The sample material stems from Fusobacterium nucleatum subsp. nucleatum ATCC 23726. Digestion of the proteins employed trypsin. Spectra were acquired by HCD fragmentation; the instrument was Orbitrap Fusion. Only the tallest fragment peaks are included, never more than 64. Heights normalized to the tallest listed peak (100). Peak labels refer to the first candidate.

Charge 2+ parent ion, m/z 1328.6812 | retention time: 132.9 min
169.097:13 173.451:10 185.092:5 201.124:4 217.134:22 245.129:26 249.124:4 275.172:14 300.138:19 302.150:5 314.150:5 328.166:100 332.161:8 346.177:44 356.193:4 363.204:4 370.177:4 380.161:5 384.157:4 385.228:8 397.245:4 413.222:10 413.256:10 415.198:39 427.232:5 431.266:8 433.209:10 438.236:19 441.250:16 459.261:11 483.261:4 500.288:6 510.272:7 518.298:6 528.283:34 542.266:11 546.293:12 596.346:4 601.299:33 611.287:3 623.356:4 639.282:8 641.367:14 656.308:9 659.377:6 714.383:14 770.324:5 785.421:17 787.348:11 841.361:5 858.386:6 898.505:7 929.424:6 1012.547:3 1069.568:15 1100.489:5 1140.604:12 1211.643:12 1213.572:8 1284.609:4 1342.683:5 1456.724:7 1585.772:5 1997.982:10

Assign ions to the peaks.
y3+ at 275.172, y4+ at 438.236, y5+ at 601.299, y6+ at 714.383, y7+ at 785.421, y8+ at 898.505, y9+ at 1012.547, y10+ at 1069.568, y11+ at 1140.604, y12+ at 1211.643, y13+ at 1342.683, y14+ at 1456.724, y15+ at 1585.772, y19+ at 1997.982, b2+ at 201.124, b5+ at 546.293, b6+ at 659.377, b4-H2O+ at 427.232, b5-H2O+ at 528.283, b6-H2O+ at 641.367, a5+ at 518.298, internal PAM at 300.138, internal SPF-H2O at 314.150, internal PFT-H2O at 328.166, internal SPF at 332.161, internal PFT at 346.177, internal AGNI at 356.193, internal YYG at 384.157, internal IPAM at 413.222, internal SPFT at 433.209, internal PFTI at 459.261, internal PAMIE at 542.266, internal PAMIEN at 656.308

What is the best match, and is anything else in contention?
ISPFTIPAMIENMAAGNIAIYYGAK
Estimated probability: 0.99

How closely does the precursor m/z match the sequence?
Referenced to the computed m/z of 1328.6793, the error is +1.4 ppm.

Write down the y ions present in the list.
y3, y4, y5, y6, y7, y8, y9, y10, y11, y12, y13, y14, y15 and y19.